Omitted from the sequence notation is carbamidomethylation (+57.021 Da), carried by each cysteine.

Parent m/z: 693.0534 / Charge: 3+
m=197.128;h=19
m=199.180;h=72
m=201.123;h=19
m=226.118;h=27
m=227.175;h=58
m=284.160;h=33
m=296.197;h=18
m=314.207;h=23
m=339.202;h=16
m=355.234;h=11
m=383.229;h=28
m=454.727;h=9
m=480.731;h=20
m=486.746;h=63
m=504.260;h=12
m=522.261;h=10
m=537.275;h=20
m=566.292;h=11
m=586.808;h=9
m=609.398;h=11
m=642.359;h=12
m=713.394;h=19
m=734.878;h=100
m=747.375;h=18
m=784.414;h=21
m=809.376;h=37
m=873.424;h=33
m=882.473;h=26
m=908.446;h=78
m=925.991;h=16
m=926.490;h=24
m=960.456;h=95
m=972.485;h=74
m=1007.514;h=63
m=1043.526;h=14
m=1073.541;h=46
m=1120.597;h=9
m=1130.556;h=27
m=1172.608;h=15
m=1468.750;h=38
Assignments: [(972.49, "y8"), (486.75, "y8²⁺"), (1043.53, "y9"), (522.26, "y9²⁺"), (1130.56, "y10"), (1468.75, "y13"), (734.88, "y13²⁺"), (784.41, "y14²⁺"), (882.47, "y16²⁺"), (925.99, "y17²⁺"), (227.18, "b2"), (314.21, "b3"), (609.40, "b6"), (642.36, "y5-H2O"), (296.20, "b3-H2O"), (199.18, "a2"), (926.49, "y17²⁺ iso1")]
Peptide call: LLSPVVPQISAPQSN[+0.9840]KERL
Confidence: 35%
Not ruled out: LLSPVVPQISAPQ[+0.9840]SNKERL (25%)
The site of the modification is ambiguous.
Neutral mass: 2076.138 Da

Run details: In terms of species, the sample is from Homo sapiens. The sample: extract: K-GG peptide immunoprecipitation; dose: 10 mg protein input. Fragmented using HCD.